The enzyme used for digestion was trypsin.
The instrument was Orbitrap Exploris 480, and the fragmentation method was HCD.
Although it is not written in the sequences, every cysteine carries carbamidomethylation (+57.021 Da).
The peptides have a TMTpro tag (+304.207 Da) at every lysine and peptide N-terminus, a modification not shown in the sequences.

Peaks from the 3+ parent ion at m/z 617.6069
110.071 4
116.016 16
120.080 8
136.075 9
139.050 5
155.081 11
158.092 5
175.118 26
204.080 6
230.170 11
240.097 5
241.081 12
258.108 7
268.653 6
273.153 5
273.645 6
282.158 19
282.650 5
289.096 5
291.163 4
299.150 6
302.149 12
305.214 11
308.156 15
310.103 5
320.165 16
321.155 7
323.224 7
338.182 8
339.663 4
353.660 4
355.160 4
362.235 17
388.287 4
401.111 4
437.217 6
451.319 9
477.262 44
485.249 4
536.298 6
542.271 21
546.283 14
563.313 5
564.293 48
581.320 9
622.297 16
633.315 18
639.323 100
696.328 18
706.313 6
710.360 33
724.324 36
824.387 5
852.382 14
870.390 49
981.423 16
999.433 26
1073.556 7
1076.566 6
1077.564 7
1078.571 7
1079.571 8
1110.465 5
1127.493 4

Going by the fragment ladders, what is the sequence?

The 3+ precursor at m/z 617.6069 corresponds to a neutral mass of 1849.799 Da.

Take water plus a proton (19.018) as the start and read the y series from the C-terminus:
y1 175.118: +156.100 = R
y2 338.182: +163.064 = Y
y3 485.249: +147.067 = F
y4 542.271: +57.022 = G
y5 639.323: +97.052 = P
y6 710.360: +71.037 = A
y7 870.390: +160.030 = C(+57.02)
y8 999.433: +129.043 = E
y9 1127.493: +128.060 = Q
The last y ion falls 723.31 short of MH+, which corresponds to an unread stretch

b ions, from the N-terminus, starting at a proton (1.007):
b1 362.235: +361.228 = G with the terminal +304.21
b2 477.262: +115.027 = D
b3 564.293: +87.031 = S
b4 724.324: +160.031 = C(+57.02)
b5 852.382: +128.058 = Q
b6 981.423: +129.041 = E

Peptide: GDSCQECAPGFYR | calculated mass: 1849.805 Da.

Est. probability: 0.99
Peaks accounted for: 175.12 [y1] | 338.18 [y2] | 485.25 [y3] | 542.27 [y4] | 639.32 [y5] | 320.17 [y5^2] | 710.36 [y6] | 870.39 [y7] | 999.43 [y8] | 1127.49 [y9] | 362.24 [b1] | 477.26 [b2] | 564.29 [b3] | 724.32 [b4] | 852.38 [b5] | 981.42 [b6] | 158.09 [y1-17] | 321.16 [y2-17] | 622.30 [y5-17] | 1110.47 [y9-17] | 546.28 [b3-18] | 706.31 [b4-18] | 536.30 [a3] | 696.33 [a4] | 824.39 [a5] | 155.08 [internal-PG] | 240.10 [internal-QE-18] | 258.11 [internal-QE] | 289.10 [internal-CQ] | 302.15 [internal-PGF] | 120.08 [imm(F)] | 136.08 [imm(Y)] | 305.21 [tag ion]